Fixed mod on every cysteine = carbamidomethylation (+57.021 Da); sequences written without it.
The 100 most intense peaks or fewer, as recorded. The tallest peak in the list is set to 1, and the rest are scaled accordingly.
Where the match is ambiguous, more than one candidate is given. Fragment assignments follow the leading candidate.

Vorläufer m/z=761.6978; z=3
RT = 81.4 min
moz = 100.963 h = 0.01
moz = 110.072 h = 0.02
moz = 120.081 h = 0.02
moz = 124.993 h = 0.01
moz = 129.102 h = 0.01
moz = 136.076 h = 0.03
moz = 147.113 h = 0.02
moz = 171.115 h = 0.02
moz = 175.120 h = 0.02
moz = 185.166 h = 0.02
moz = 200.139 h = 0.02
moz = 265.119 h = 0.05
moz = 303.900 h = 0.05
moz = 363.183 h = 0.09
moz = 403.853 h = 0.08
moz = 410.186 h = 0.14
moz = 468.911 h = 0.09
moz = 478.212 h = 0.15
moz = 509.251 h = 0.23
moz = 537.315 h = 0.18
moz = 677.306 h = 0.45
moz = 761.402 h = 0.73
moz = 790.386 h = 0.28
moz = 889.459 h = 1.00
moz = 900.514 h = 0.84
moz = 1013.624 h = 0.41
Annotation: y1 +K = 147.113 | y3 +TD = 363.183 | y4 +D = 478.212 | y6 +AQ = 677.306 | y7 +I = 790.386 | y8 +V = 889.459 | y1-18 = 129.102 | a2 = 265.119 | F immonium = 120.081 | Y immonium = 136.076
Candidate: YEDNFDAVNNLVVIAQDTDK (prob. 90%)
Molecular formula: C99H151N25O37
Calculated mass: 2282.0703 Da
Explained intensity: 42%
Backbone bonds with an ion: 6 of 19
Protein match: Oxygen-evolving enhancer protein 2, chloroplastic (PSBP, P11471)
Protein positions: 106-125
Measured neutral mass: 2282.072 Da

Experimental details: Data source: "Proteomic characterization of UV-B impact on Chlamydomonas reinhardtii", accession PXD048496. This sample is of Chlamydomonas reinhardtii origin. Experimental condition: material: cells, membrane-enriched pellet; treatment: control (UV-B blocked); time: 16 h; medium: High Salt Medium. Enzyme used for proteolysis: trypsin. The data come from Q Exactive HF.